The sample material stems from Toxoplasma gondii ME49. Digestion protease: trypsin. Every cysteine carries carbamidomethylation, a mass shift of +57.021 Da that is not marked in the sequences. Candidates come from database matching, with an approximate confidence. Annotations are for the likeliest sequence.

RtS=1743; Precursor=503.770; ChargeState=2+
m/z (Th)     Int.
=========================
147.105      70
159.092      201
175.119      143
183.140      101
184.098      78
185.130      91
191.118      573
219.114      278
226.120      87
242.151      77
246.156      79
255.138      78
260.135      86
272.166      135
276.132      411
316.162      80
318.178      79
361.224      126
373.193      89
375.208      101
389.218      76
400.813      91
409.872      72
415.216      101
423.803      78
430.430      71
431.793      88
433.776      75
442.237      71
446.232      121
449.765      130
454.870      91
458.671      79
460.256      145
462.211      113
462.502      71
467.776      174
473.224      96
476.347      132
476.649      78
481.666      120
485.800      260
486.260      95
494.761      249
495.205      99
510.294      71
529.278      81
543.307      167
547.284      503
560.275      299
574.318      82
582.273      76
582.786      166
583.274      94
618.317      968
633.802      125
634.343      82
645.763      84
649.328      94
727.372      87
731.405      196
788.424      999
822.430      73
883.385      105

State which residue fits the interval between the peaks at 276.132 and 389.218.
The step is 113.086; leucine or isoleucine (L/I) has residue mass 113.084 and matches it.

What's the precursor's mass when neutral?
Take the m/z, subtract 1.00728, multiply what remains by 2, and you get 1005.525 Da.

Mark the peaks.
175.119: y1; 185.130: int LA; 191.118: a2; 219.114: b2; 242.151: int GLA; 276.132: b3; 361.224: a4; 389.218: b4; 442.237: y4-H2O; 460.256: b5; 494.761: p-H2O^2; 529.278: b6-H2O; 547.284: b6; 618.317: y6; 731.405: y7; 788.424: y8

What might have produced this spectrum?
AFGLASSTPR
Est. probability: 0.99

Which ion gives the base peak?
m/z 788.424 is labelled y8, which refers to the last 8 residues (GLASSTPR), charge 1+.

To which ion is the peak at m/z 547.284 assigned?
m/z 547.284 is assigned as b6, that is, the first 6 residues (AFGLAS), charge 1+.

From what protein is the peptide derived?
Ubiquitin carboxyl-terminal hydrolase family 2 protein (TGME49_289330, S8F383), residues 242 to 251.